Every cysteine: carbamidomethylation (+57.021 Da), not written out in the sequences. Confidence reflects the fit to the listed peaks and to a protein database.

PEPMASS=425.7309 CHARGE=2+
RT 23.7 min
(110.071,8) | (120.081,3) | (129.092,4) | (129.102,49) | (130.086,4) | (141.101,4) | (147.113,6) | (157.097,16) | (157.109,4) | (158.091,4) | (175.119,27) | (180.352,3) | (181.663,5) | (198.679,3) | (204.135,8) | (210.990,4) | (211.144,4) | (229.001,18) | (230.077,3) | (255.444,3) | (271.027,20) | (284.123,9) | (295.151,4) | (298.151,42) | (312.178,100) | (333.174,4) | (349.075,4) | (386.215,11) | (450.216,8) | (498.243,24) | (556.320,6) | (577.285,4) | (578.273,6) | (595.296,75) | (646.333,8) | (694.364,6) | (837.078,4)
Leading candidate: GVVPADHR - 99%
Formula: C36H59N13O11
Error: +1.8 ppm
Cleavages seen: 5 of 7
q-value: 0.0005
From protein: Acetolactate synthase large subunit IlvG (ilvG, P9WG39)
Residues: 248-255
Precursor neutral mass: 849.447 Da
Residues whose order the peaks leave open: G1-V2, A5-D6
Interpreted peaks: 110.071 imm H; 129.102 a2; 157.097 b2; 157.109 y1-H2O; 158.091 y1-NH3; 175.119 y1; 284.123 internal-PAD; 295.151 y2-NH3; 298.151 y5++; 312.178 y2; 498.243 y4; 577.285 y5-H2O; 578.273 y5-NH3; 595.296 y5; 694.364 y6

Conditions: Species sampled: Mycobacterium tuberculosis H37Rv. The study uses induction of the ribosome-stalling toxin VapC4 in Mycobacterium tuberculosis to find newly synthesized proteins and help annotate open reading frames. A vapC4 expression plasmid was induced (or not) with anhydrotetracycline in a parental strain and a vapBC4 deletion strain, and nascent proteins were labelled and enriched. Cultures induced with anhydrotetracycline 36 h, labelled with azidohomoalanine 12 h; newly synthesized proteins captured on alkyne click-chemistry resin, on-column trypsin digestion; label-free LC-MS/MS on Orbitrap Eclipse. For digestion, trypsin was used. These spectra were measured on Orbitrap Eclipse.